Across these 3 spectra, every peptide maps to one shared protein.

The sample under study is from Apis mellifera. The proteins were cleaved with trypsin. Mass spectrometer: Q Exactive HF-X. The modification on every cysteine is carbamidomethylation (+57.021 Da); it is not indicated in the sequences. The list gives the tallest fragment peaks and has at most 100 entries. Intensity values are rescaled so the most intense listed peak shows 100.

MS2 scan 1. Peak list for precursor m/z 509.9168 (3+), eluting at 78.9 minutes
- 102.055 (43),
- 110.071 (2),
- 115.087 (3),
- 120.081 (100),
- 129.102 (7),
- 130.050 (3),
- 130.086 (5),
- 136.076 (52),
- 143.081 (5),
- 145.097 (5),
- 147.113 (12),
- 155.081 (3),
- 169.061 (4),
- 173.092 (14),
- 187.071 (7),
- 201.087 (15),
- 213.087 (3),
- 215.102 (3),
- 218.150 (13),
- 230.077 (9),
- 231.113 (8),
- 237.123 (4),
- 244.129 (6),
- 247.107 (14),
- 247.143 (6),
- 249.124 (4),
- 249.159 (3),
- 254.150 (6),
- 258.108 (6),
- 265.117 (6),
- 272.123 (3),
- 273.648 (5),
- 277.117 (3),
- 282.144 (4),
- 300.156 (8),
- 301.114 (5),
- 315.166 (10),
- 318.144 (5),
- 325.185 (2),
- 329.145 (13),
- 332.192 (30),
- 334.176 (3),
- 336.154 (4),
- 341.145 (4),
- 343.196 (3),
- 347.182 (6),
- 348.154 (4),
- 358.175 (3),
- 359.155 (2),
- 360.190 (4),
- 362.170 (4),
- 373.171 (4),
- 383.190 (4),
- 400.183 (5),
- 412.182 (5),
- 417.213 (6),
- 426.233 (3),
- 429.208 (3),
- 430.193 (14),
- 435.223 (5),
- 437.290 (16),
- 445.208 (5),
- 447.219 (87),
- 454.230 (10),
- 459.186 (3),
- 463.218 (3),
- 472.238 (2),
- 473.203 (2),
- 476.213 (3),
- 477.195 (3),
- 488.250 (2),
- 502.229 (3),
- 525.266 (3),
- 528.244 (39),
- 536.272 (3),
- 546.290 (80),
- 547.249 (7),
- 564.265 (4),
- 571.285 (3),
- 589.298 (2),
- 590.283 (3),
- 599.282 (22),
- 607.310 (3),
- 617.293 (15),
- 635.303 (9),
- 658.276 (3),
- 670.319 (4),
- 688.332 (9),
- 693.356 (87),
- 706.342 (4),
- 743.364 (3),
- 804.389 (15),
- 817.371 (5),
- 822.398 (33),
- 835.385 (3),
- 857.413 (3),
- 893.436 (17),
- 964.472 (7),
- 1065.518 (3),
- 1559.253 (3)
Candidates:
#1 EGLYTAAEFVDNAK (confidence 99%)
Fragment matches:
- imm(F), 120.081
- y4, 447.219
- y6, 693.356
- y5, 546.290
- imm(Y), 136.076
- a1, 102.055
- y7, 822.398
- y3, 332.192
- y8, 893.436
- y7-H2O, 804.389
- b6-H2O, 617.293
- int AE, 201.087
- int YT-H2O, 247.107
- y4-NH3, 430.193
- int TA, 173.092
- y2, 218.150
- int VDN, 329.145
- y1, 147.113
- y3-NH3, 315.166
- int DN, 230.077
- b7-H2O, 688.332
- b6, 635.303
- b3, 300.156
- b2, 187.071
- y1-H2O, 129.102
- y9, 964.472
- y6^2, 347.182
- int FV, 247.143
- int TAA, 244.129
- int YT, 265.117
- int VDNA, 400.183
- b4-H2O, 445.208
- int DNA, 301.114
- int AA, 143.081
- int YTA-H2O, 318.144
- y5^2, 273.648
- int TA-CO, 145.097
- y1-NH3, 130.086
- a4, 435.223
- b8-H2O, 817.371
- b7, 706.342
- b5, 564.265
- b2-H2O, 169.061
- int YT-CO, 237.123
- int FVD, 362.170
- int EF-CO, 249.124
- int AEF, 348.154
- int YTA, 336.154
- b3-H2O, 282.144
- int TAAE, 373.171
- int AAE, 272.123
- int EF, 277.117
- y4-H2O, 429.208
- int VD, 215.102
- b4, 463.218
- a6, 607.310
- int AA-CO, 115.087
- int TA-H2O, 155.081
- b8, 835.385
- y10, 1065.518
- int FVDN, 476.213
- a5, 536.272
- int GLY, 334.176

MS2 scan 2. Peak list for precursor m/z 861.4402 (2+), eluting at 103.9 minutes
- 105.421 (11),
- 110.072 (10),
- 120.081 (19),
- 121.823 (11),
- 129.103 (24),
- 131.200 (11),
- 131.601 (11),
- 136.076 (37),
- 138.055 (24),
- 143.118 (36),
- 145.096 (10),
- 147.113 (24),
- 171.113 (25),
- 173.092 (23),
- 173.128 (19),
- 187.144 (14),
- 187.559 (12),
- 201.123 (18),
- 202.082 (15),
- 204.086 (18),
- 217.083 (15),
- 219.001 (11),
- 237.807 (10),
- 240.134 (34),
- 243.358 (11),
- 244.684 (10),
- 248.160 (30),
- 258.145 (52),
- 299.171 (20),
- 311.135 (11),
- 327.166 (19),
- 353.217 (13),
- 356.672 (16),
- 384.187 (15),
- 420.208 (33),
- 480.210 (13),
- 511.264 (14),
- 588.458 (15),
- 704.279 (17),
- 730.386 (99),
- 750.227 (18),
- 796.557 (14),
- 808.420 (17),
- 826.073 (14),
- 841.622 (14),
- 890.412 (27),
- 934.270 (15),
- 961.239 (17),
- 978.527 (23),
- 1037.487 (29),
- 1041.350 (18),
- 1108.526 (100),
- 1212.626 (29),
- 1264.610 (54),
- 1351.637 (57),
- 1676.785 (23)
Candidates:
#1 GISISGVAFCPWAQTK (confidence 99%)
Fragment matches:
- y9, 1108.526
- y6, 730.386
- y12, 1351.637
- y11, 1264.610
- b3, 258.145
- a2, 143.118
- b3-H2O, 240.134
- y2, 248.160
- y8, 1037.487
- y7, 890.412
- b2, 171.113
- y1, 147.113
- y1-H2O, 129.103
- int IS-CO, 173.128
- imm(F), 120.081
- int IS, 201.123
- b4-H2O, 353.217

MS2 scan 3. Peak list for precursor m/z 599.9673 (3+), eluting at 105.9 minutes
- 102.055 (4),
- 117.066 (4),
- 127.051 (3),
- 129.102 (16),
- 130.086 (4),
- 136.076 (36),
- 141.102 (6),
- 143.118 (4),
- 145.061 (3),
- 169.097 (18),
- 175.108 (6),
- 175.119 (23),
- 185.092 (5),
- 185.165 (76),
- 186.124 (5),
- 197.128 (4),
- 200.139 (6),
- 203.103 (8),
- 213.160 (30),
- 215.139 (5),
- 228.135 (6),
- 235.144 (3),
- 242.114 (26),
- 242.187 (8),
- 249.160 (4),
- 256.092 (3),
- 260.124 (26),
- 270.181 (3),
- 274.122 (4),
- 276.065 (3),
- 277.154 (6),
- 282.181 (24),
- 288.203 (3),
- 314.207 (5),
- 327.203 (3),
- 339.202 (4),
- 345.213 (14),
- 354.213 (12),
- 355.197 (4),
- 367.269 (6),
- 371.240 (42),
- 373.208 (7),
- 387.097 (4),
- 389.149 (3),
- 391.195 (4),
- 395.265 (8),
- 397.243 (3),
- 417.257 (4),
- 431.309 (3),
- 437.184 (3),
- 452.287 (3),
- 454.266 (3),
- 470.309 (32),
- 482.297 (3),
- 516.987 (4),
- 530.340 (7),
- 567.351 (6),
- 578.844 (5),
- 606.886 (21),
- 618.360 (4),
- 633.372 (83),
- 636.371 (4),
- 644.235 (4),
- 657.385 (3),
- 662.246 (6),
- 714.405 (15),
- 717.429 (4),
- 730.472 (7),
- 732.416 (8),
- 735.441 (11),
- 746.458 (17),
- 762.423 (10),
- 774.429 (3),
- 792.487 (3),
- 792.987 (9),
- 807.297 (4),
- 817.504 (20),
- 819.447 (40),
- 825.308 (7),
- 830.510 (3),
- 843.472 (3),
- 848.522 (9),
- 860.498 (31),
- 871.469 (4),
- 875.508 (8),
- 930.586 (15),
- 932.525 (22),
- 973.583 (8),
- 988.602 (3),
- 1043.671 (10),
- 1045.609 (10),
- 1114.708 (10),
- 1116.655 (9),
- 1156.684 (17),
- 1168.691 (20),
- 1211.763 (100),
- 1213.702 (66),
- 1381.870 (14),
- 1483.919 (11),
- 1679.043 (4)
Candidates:
#1 GSEDCLYINIYVPVR (confidence 99%)
Fragment matches:
- y5, 633.372
- y3, 371.240
- imm(Y), 136.076
- y4, 470.309
- y7, 860.498
- y1, 175.119
- y6, 746.458
- y3-NH3, 354.213
- y8, 973.583
- b7, 825.308
- b6, 662.246
- y3^2, 186.124
- b7-H2O, 807.297
- b6-H2O, 644.235
- imm(E), 102.055
- int YIN, 391.195
- a2, 117.066
- b2-H2O, 127.051
- int CLY, 437.184
- int DCL, 389.149
- y7-NH3, 843.472
- b2, 145.061
- b3-H2O, 256.092

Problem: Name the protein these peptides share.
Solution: Venom carboxylesterase-6 (B2D0J5).

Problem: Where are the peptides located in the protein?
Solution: GSEDCLYINIYVPVR (104-118), GISISGVAFCPWAQTK (234-249), EGLYTAAEFVDNAK (341-354).

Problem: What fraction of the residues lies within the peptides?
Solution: Covered: 45 of 557 residues = 8%.